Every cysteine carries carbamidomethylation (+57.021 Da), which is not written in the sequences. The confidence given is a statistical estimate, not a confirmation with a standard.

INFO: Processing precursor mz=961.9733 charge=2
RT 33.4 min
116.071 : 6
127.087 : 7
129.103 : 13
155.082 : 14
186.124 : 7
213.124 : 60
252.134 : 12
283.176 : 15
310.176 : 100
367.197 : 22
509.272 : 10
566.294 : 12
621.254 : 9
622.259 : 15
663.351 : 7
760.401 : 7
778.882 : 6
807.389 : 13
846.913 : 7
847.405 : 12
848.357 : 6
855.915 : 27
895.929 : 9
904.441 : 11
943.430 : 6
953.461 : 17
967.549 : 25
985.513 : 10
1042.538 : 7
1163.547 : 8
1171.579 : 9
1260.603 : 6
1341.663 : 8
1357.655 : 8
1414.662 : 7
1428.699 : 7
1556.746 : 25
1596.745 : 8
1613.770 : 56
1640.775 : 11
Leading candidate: PGKPEGPPPQGGNQSQGPPP
Certainty: 0.99
Also possible: none found
Chemical formula: C83H127N25O28
Matched intensity: 87%
Backbone bonds with an ion: 14 of 19
Source protein: Basic salivary proline-rich protein 3 (PRB3, Q04118)
Order taken from the database: P1-G2, P4-E5, P9-Q10, G12-Q14
Peak annotations: 116.071 is y(1), 127.087 is a(2), 155.082 is b(2), 186.124 is internal GK, 213.124 is y(2), 252.134 is internal GPP, 283.176 is b(3), 310.176 is y(3), 367.197 is y(4), 509.272 is b(5), 566.294 is b(6), 663.351 is b(7), 760.401 is b(8), 778.882 is b(16)^2, 807.389 is b(17)^2, 846.913 is b(18)-18^2, 847.405 is b(18)-17^2, 855.915 is b(18)^2, 895.929 is b(19)-17^2, 904.441 is b(19)^2, 953.461 is precursor-17^2, 985.513 is b(10), 1042.538 is b(11), 1163.547 is y(12), 1260.603 is y(13), 1341.663 is b(14), 1357.655 is y(14), 1414.662 is y(15), 1428.699 is b(15), 1556.746 is b(16), 1596.745 is b(17)-17, 1613.770 is b(17), 1640.775 is y(17)

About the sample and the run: Sample origin: Homo sapiens. Recorded for this sample: material: saliva; clinical group: healthy; fraction: 1. The method of fragmentation was HCD.